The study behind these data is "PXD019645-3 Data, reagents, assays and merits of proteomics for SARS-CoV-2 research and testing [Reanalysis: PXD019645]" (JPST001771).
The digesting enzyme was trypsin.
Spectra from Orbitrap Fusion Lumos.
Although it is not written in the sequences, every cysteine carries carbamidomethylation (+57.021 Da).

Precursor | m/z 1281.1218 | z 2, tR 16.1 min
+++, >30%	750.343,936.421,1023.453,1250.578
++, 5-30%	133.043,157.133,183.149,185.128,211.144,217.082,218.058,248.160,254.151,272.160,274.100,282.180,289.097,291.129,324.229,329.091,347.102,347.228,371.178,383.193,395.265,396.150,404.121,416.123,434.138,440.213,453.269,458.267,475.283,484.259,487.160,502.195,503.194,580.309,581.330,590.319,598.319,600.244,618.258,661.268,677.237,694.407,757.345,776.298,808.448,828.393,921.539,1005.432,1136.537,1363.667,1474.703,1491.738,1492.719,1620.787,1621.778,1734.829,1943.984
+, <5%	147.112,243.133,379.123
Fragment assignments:
mz,ion
147.112,y1
248.160,y2
347.228,y3
475.283,y4
590.319,y5
750.343,y6
936.421,y7
1023.453,y8
1136.537,y9
1250.578,y10
1363.667,y11
1491.738,y12
1943.984,y16
185.128,b2
272.160,b3
618.258,b6
828.393,b8
1005.432,y8-H2O
1474.703,y12-NH3
254.151,b3-H2O
383.193,b4-H2O
440.213,b5-H2O
600.244,b6-H2O
157.133,a2
183.149,int(PL-CO)
211.144,int(PL)
217.082,int(SE)
218.058,int(GC)
243.133,int(LE)
324.229,int(PLL)
329.091,int(EGC-H2O)
347.102,int(EGC)
404.121,int(CDQ)
453.269,int(PLLE)
484.259,int(CPLL)
503.194,int(CDQV)
581.330,int(PLLEQ)
694.407,int(PLLEQL)
133.043,immonium C(cam)
Proposed peptide: ALSEGCPLLEQLNISWCDQVTK
How sure: almost certain, 99%
Elemental formula: C110H177N29O37S2 | Calculated mass: 2560.2302 Da | Precursor error: -0.4 ppm | Backbone bonds with an ion: 16 of 21 | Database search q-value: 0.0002 | Neutral mass: 2560.229 Da